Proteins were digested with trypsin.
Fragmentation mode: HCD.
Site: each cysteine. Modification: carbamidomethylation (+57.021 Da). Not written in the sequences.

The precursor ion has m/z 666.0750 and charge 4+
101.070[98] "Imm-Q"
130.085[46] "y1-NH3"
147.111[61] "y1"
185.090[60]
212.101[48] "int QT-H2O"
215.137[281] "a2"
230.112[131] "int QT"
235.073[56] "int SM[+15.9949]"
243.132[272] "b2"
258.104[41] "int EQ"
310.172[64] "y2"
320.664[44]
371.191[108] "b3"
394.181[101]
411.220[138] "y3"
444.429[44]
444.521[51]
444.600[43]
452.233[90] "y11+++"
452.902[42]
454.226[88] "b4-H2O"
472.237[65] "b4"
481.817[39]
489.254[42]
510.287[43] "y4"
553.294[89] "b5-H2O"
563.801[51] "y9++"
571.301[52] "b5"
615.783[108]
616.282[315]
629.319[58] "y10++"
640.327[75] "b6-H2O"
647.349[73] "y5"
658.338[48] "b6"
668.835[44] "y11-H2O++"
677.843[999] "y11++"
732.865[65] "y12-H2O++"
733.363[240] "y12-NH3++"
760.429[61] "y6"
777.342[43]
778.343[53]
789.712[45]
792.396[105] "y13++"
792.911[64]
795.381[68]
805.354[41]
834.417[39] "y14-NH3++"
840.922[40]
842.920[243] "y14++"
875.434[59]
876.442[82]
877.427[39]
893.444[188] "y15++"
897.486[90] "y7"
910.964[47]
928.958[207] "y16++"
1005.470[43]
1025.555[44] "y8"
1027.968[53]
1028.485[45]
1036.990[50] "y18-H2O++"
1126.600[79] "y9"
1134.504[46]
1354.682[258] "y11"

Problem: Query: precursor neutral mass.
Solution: Applying (m/z − 1.00728) × 4 yields 2660.271 Da.

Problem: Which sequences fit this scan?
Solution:
- LEQTVSM[+15.9949]ATTTQPMTQHLHVTYK, very high

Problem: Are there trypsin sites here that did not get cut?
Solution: It has none.